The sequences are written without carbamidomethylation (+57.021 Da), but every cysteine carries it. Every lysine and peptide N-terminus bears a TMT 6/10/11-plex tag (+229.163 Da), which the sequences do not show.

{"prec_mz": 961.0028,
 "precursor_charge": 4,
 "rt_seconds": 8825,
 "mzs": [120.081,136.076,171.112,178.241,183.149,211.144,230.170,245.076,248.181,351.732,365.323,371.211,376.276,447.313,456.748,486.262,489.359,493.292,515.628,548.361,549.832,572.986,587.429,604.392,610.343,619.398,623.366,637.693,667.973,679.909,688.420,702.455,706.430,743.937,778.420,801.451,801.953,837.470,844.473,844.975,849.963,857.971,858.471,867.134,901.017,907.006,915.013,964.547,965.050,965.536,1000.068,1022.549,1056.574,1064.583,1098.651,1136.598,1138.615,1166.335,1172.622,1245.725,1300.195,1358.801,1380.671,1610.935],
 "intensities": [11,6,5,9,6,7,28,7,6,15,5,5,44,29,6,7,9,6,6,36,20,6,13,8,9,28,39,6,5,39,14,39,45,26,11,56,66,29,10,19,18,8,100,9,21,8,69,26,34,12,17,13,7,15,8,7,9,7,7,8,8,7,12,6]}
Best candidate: KDPEGLFLQDNIVAEFSVDENGQMSATAK
Estimated confidence: almost certain, 99%
PTMs: only the fixed ones
Chemical formula: C160[13C]12H273N38[15N]3O55S
Calculated monoisotopic mass: 3839.9860 Da
Error: -1.0 ppm
Matched intensity: 80%
Cleavages seen: 23 of 28
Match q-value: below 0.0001
Protein match: Retinol binding protein 4 (RBP4, M5AXY1)
Taxon: Felis catus
Stretches of unproven order: P3-G5, F16-V18, D19-E20
Explained peaks: 376.276 y1 | 447.313 y2 | 548.361 y3 | 619.398 y4 | 706.430 y5 | 837.470 y6 | 965.536 y7 | 1022.549 y8 | 1136.598 y9 | 1380.671 y11 | 587.429 b1 | 702.455 b2 | 351.732 b2^2 | 493.292 b5^2 | 1098.651 b6 | 549.832 b6^2 | 1245.725 b7 | 623.366 b7^2 | 1358.801 b8 | 679.909 b8^2 | 743.937 b9^2 | 801.451 b10^2 | 858.471 b11^2 | 915.013 b12^2 | 964.547 b13^2 | 1000.068 b14^2 | 1064.583 b15^2 | 688.420 y5-H2O | 849.963 b11-NH3^2 | 171.112 GL internal | 245.076 DE internal | 120.081 imm. F | 230.170 cleaved tag | 801.953 b10^2 isotope | 965.050 b13^2 isotope

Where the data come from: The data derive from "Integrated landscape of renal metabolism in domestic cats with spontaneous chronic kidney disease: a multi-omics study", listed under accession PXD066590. The analysed material came from Felis catus. The digesting enzyme was trypsin. Data acquired on Orbitrap Fusion Lumos.